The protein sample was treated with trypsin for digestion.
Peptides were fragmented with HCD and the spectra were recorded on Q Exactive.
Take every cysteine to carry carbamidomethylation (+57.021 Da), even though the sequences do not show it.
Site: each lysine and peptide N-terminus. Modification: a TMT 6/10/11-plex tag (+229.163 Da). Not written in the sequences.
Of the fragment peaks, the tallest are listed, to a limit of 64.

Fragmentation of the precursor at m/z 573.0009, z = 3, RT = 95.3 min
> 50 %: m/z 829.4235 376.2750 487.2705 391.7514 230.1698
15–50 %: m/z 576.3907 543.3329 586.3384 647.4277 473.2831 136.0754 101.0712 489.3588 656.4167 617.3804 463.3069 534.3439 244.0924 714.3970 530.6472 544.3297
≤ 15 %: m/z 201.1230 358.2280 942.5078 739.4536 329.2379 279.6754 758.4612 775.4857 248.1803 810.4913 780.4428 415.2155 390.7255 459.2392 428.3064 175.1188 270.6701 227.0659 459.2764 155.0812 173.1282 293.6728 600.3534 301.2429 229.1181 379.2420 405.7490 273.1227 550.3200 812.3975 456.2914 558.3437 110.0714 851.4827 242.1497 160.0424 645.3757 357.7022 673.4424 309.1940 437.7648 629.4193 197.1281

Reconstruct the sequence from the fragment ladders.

The neutral mass calculated from the precursor m/z 573.0009 and charge 3+ is 1715.981 Da.

Reading the y ions from the C-terminus, with water plus a proton (19.018) as the start:
y1 376.2750: +357.2572 = K(+229.16)
y2 489.3588: +113.0838 = L/I
y3 576.3907: +87.0319 = S
y4 647.4277: +71.0370 = A
y5 775.4857: +128.0580 = Q
Beyond the last y ion, up to the whole peptide (MH+): 941.50 = a gap that this step does not resolve

From the N-terminus, the b series, with one proton (1.007) as its origin:
b1 358.2280: +357.2207 = Q with the terminal +229.16
b2 487.2705: +129.0425 = E
b3 586.3384: +99.0679 = V
b4 714.3970: +128.0586 = Q
b5 829.4235: +115.0265 = D
b6 942.5078: +113.0843 = L/I

The peptide assignment is QEVQDLQASLK, for which the calculated mass is 1715.982 Da. The masses do not tell L from I, so that choice is not read from the ladders.

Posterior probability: 99%
Peak identities:
  376.28 y1
  489.36 y2
  576.39 y3
  647.43 y4
  775.49 y5
  358.23 b1
  487.27 b2
  586.34 b3
  714.40 b4
  829.42 b5
  942.51 b6
  629.42 y4-H2O
  758.46 y5-NH3
  379.24 y5-H2O(2+)
  812.40 b5-NH3
  459.28 a2
  558.34 a3
  173.13 internal SL-CO
  201.12 internal SL
  229.12 internal EV
  242.15 internal LQ
  244.09 internal QD
  101.07 immonium Q
  230.17 tag ion